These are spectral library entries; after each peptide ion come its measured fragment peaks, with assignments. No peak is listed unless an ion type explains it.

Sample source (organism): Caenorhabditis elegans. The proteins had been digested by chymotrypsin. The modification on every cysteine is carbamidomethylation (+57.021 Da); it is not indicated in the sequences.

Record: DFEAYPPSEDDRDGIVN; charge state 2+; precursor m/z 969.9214
173.0923 / 2.72 <int EA-CO>
201.0867 / 4.82 <int EA>
232.1293 / 2.18 <y2>
235.1074 / 30.22 <a2>
263.1026 / 29.57 <b2>
277.1187 / 2.83 <int FE>
348.1554 / 4.13 <int FEA>
364.1499 / 2.00 <a3>
374.1349 / 2.87 <b3-H2O>
392.1451 / 38.21 <b3>
411.1898 / 1.73 <int PPSE>
445.1729 / 2.39 <b4-H2O>
463.1830 / 14.75 <b4>
608.7755 / 5.13 <y11(2+)>
656.3336 / 5.64 <y6-NH3>
673.3643 / 8.19 <y6>
771.3651 / 6.73 <y7-NH3>
788.3898 / 12.10 <y7>
903.4177 / 2.85 <y8>
1015.4309 / 2.43 <y9-NH3>
1032.4513 / 2.28 <y9>
1102.4691 / 5.98 <y10-NH3>
1119.4888 / 8.71 <y10>
1199.5227 / 14.38 <y11-NH3>
1216.5435 / 20.98 <y11>
1295.5841 / 5.16 <y12-H2O>
1296.5717 / 56.54 <y12-NH3>
1313.5964 / 100.00 <y12>
1459.6317 / 3.66 <y13-NH3>
1476.6606 / 4.63 <y13>
1547.6947 / 3.99 <y14>
Estimated probability: 99%

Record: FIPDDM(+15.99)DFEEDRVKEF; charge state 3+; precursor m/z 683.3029
166.0863 / 17.92 <y1>
185.0921 / 14.53 <int PD-CO>
213.0870 / 16.88 <int PD>
233.1650 / 100.00 <a2>
261.1602 / 8.38 <b2>
263.0698 / 7.90 <int DM(+15.99)>
277.1187 / 23.38 <y2-H2O>
328.1144 / 29.05 <int PDD>
378.0974 / 7.89 <int DDM(+15.99)>
384.2721 / 4.06 <int RVK>
423.2242 / 7.00 <y3>
475.1508 / 9.31 <int PDDM(+15.99)>
493.1250 / 5.20 <int DDM(+15.99)D>
499.3004 / 4.68 <int DRVK>
513.3159 / 5.32 <int RVKE>
590.1778 / 19.15 <int PDDM(+15.99)D>
596.5880 / 4.36 <y14(3+)>
678.3955 / 14.39 <y5>
730.8186 / 3.18 <y11(2+)>
737.2469 / 4.14 <int PDDM(+15.99)DF>
793.4241 / 17.18 <y6>
904.4536 / 18.93 <y7-H2O>
922.4656 / 27.15 <y7>
1033.4979 / 11.46 <y8-H2O>
1051.5096 / 33.74 <y8>
1198.5771 / 41.70 <y9>
1313.6055 / 21.42 <y10>
1511.6716 / 12.92 <y12-CH4SO>
1626.6959 / 18.02 <y13-CH4SO>
1690.6982 / 11.22 <y13>
1723.7480 / 15.92 <y14-CH4SO>
1787.7502 / 13.51 <y14>
Estimated probability: 99%

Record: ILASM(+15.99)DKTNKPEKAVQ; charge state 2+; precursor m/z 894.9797
147.0765 / 30.59 <y1>
199.1806 / 95.12 <a2>
227.1757 / 100.00 <b2>
246.1449 / 24.26 <y2>
298.2134 / 38.33 <b3>
337.1873 / 16.09 <int KPE-H2O>
355.1985 / 61.38 <int KPE>
426.2354 / 21.37 <int PEKA>
445.2768 / 25.49 <y4>
472.2897 / 12.98 <int KTNK>
525.3047 / 34.64 <int PEKAV>
583.3070 / 13.18 <b6-CH4SO>
671.3745 / 81.69 <y6>
714.3810 / 19.35 <y13-CH4SO(2+)>
736.8958 / 18.92 <b13(2+)>
746.3812 / 13.75 <y13(2+)>
763.4078 / 26.88 <b14-H2O(2+)>
772.4102 / 18.37 <b14(2+)>
781.8969 / 13.98 <y14(2+)>
799.4668 / 31.64 <y7>
821.9465 / 34.94 <b15(2+)>
926.4938 / 17.86 <b9-CH4SO>
990.4979 / 15.00 <b9>
1014.5599 / 26.54 <y9>
1054.5906 / 31.64 <b10-CH4SO>
1142.6583 / 29.20 <y10>
1257.6904 / 26.05 <y11>
1427.7493 / 16.35 <y13-CH4SO>
1498.7928 / 46.29 <y14-CH4SO>
1578.8910 / 68.75 <b15-CH4SO>
Estimated probability: 99%

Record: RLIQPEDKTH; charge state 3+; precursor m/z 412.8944
156.0769 / 50.05 <y1>
226.1190 / 12.68 <int QP>
239.1142 / 16.16 <y2-H2O>
242.1979 / 22.50 <a2>
244.1294 / 10.25 <int DK>
253.1665 / 5.49 <b2-NH3>
257.1249 / 30.05 <y2>
270.1927 / 60.25 <b2>
342.1296 / 9.92 <int PED>
345.1771 / 6.63 <int DKT>
355.2820 / 72.12 <a3>
383.2770 / 100.00 <b3>
385.2194 / 9.38 <y3>
474.2198 / 5.53 <int EDKT>
483.3402 / 22.08 <a4>
494.3093 / 11.35 <b4-NH3>
500.2469 / 18.12 <y4>
511.3357 / 41.89 <b4>
571.2723 / 8.67 <int PEDKT>
611.2778 / 13.23 <y5-H2O>
629.2893 / 10.26 <y5>
726.3422 / 19.58 <y6>
Estimated probability: 99%